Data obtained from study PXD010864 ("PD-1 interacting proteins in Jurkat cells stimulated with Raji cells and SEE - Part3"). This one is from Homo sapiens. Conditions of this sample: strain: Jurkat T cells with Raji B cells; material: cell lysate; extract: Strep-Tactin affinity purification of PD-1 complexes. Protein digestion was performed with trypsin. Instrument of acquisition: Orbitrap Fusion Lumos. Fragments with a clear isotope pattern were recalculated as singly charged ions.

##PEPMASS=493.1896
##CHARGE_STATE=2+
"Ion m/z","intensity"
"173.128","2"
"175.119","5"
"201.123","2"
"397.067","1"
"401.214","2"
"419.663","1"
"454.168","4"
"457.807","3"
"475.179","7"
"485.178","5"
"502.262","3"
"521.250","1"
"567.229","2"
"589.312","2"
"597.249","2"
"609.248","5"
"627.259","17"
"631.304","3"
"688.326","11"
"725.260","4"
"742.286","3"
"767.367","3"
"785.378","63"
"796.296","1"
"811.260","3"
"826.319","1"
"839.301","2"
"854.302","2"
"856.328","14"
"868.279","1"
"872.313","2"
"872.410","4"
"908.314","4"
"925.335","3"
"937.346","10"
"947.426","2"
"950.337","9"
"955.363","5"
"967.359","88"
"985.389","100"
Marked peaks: y1 +R at 175.12, y5 at 589.31, y6 +D[Cation:Ca] at 742.29, y7 +N at 856.33, b3 +END[Cation:Ca] at 397.07, b7 at 811.26, y6-NH3 at 725.26, y7-NH3 at 839.30, y7-H2O(2+) at 419.66
First choice: ENDPSVMR with a calcium ion in place of two protons (+37.947 Da) (unlocalised) - 0.40
Observed mass: 984.365 Da